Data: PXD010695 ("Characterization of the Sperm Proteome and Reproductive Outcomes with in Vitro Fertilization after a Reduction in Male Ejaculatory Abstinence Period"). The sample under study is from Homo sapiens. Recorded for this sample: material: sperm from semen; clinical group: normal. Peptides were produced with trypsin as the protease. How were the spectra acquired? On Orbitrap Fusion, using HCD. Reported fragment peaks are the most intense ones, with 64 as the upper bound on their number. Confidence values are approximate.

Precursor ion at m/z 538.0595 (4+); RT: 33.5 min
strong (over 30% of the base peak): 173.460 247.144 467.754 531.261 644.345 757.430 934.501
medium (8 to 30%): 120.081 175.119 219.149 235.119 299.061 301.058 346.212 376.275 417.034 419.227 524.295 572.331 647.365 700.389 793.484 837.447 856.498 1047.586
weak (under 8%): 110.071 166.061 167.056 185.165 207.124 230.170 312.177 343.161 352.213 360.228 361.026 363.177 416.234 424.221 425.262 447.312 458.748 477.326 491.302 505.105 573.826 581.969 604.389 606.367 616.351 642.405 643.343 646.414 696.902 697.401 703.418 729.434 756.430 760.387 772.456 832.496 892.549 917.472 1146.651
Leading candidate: [TMT6plex]-DADLLVFVIPHQFIHR, probability 99%
Modifications: a TMT 6/10/11-plex tag on the N-terminus
Chemical formula: C99[13C]4H158N25[15N]O24
Mass error: +2.0 ppm
Matched intensity: 78%
Bonds covered: 14 of 15
Taxon: Homo sapiens
Observed mass: 2148.209 Da
Termini: one end was not made by the enzyme
Order taken from the database: D1-A2
Fragment matches: 110.071 -> imm. H, 120.081 -> imm. F, 175.119 -> y1, 207.124 -> int PH-CO, 219.149 -> int VF-CO, 230.170 -> intact tag, 235.119 -> int PH, 247.144 -> int VF, 312.177 -> y2, 346.212 -> int VFV, 360.228 -> int LVF, 363.177 -> int PHQ, 416.234 -> b2, 419.227 -> y6++, 425.262 -> y3, 467.754 -> y7++, 524.295 -> y8++, 531.261 -> b3, 572.331 -> y4, 573.826 -> y9++, 616.351 -> a4, 644.345 -> b4, 647.365 -> y10++, 696.902 -> y11++, 697.401 -> y11++ M+1, 700.389 -> y5, 729.434 -> a5, 757.430 -> b5, 760.387 -> int PHQFIH, 837.447 -> y6, 856.498 -> b6, 917.472 -> y7-NH3, 934.501 -> y7, 1047.586 -> y8, 1146.651 -> y9